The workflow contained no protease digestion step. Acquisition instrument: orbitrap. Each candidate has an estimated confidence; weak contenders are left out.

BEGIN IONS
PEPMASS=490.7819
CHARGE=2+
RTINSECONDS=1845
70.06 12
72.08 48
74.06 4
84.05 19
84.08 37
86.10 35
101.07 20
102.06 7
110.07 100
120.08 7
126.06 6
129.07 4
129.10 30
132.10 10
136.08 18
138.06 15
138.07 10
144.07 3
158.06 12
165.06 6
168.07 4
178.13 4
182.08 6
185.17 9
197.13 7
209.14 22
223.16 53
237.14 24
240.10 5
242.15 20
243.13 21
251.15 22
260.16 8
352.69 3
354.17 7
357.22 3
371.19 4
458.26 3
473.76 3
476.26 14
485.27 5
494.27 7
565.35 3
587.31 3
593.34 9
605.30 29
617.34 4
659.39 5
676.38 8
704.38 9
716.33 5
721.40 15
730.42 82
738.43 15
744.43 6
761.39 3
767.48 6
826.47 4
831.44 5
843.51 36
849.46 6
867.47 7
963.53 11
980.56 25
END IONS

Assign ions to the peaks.
y1+ +L	132.10
y2+ +Q	260.16
y6+	744.43
b2+ +HV	237.14
b4+ +KE	494.27
b5+ +V	593.34
b6+ +Q	721.40
b7+ +Q	849.46
y2-H2O+	242.15
y2-NH3+	243.13
y3-NH3+	371.19
y7-NH3+	826.47
b4-H2O+	476.26
b6-NH3+	704.38
b6-NH3++	352.69
a2+	209.14
a5+	565.35
p+	980.56
int(VKE)	357.22
int(KEVQ)	485.27
imm. V	72.08
imm. E-H2O	84.05
imm. K-NH3	84.08
imm. L/I	86.10
imm. Q	101.07
imm. E	102.06
imm. H	110.07

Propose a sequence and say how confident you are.
HVKEVQQL
Chance of being right: 99%
Competing matches: n/a

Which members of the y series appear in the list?
y1, y2 and y6.